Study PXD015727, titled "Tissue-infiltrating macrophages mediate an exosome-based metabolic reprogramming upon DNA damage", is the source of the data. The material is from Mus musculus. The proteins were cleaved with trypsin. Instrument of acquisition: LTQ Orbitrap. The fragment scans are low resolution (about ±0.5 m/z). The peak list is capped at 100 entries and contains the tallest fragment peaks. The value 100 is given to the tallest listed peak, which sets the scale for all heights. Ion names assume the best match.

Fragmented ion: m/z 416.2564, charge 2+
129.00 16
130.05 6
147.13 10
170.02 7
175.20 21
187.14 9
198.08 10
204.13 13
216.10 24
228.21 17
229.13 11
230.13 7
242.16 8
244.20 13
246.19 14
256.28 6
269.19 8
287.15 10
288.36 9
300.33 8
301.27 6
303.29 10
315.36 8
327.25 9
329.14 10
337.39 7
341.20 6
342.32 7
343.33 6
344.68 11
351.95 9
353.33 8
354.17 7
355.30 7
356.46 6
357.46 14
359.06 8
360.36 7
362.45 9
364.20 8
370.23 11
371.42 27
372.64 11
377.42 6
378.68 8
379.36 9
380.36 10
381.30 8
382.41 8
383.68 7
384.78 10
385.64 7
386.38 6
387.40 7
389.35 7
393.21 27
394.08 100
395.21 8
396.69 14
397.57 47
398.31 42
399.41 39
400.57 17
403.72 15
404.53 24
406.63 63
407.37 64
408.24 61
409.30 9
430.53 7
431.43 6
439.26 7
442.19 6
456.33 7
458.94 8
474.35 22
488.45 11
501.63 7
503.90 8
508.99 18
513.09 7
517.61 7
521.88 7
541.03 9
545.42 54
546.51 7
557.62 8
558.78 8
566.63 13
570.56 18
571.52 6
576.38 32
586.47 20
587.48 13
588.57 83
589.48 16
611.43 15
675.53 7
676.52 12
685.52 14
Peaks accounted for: y1 +K at 147.13, y2 +V at 246.19, y4 +EL at 488.45, y3-NH3 at 342.32, b3-NH3 at 327.25, p-H2O(2+) at 407.37
Top candidate: KNTELVK
ID confidence: leaning, 70%